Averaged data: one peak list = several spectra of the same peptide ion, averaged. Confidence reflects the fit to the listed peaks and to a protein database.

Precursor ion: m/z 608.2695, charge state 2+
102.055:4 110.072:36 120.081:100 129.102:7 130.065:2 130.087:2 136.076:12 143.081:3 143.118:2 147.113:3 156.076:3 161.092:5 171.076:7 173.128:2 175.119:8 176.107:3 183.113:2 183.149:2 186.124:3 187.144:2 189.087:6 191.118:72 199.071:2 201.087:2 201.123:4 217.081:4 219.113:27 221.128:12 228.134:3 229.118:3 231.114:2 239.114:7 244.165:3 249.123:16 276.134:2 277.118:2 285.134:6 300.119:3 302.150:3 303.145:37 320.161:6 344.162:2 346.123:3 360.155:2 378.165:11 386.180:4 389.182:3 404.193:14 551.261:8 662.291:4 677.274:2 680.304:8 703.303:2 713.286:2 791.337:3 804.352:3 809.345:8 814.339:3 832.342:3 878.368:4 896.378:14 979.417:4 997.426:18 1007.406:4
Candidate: AFTSEEFTHF (99%)
PTMs: none
Chemical formula: C57H74N12O18
Monoisotopic mass: 1214.5244 Da
From protein: Enolase (eno, P0A6P9)
Location: 267-276
Identified fragments: 120.081 -> imm F | 191.118 -> a2 | 303.145 -> y2 | 110.072 -> imm H | 219.113 -> b2 | 997.426 -> y8 | 249.123 -> internal FT | 896.378 -> y7 | 404.193 -> y3 | 221.128 -> internal FT-CO | 378.165 -> internal EFT | 680.304 -> y5 | 551.261 -> y4 | 809.345 -> y6 | 239.114 -> internal TH | 171.076 -> internal TS-H2O | 189.087 -> internal TS | 320.161 -> b3 | 285.134 -> y2-H2O | 161.092 -> internal TS-CO | 662.291 -> y5-H2O | 102.055 -> imm E | 979.417 -> y8-H2O | 878.368 -> y7-H2O | 386.180 -> y3-H2O | 217.081 -> internal SE | 791.337 -> y6-H2O | 302.150 -> b3-H2O | 389.182 -> b4-H2O | 346.123 -> internal SEE | 277.118 -> internal EF | 231.114 -> internal FT-H2O | 360.155 -> internal EFT-H2O | 199.071 -> internal SE-H2O

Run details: The sample derives from Escherichia coli. Fragmentation technique: HCD.